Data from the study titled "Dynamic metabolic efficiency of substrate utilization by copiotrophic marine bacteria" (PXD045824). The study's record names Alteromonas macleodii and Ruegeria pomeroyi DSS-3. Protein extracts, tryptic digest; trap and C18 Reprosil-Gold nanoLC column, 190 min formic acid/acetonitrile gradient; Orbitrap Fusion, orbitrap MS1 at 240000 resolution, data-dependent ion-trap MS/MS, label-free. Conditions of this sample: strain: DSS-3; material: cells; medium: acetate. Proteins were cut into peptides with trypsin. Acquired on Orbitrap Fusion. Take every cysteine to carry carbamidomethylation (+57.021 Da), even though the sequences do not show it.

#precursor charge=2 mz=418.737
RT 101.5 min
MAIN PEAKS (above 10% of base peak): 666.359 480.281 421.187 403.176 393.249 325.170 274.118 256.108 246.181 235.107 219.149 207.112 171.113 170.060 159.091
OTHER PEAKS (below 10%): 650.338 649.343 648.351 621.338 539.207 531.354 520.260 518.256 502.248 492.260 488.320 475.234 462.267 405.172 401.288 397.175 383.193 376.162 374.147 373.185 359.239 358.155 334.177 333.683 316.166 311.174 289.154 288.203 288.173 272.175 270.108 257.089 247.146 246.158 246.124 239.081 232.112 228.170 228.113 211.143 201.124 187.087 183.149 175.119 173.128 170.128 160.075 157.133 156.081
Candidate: GLWSFVK, probability 0.95
Modified residues: none | Calculated mass: 835.4592 Da | Backbone bonds with an ion: 4 of 6 | From protein: LysM/phospholipid-binding domain protein (SPO3004, Q5LP46) | Residues: 2-8
Annotation: 159.091 (imm W), 171.113 (b2), 207.112 (internal SF-CO), 219.149 (internal FV-CO), 228.170 (y2-H2O), 235.107 (internal SF), 246.124 (internal WS-CO), 246.181 (y2), 247.146 (internal FV), 256.108 (internal WS-H2O), 274.118 (internal WS), 316.166 (internal SFV-H2O), 325.170 (y5-NH3 2+), 333.683 (y5 2+), 334.177 (internal SFV), 393.249 (y3), 403.176 (internal WSF-H2O), 421.187 (internal WSF), 462.267 (y4-H2O), 480.281 (y4), 648.351 (y5-H2O), 666.359 (y5)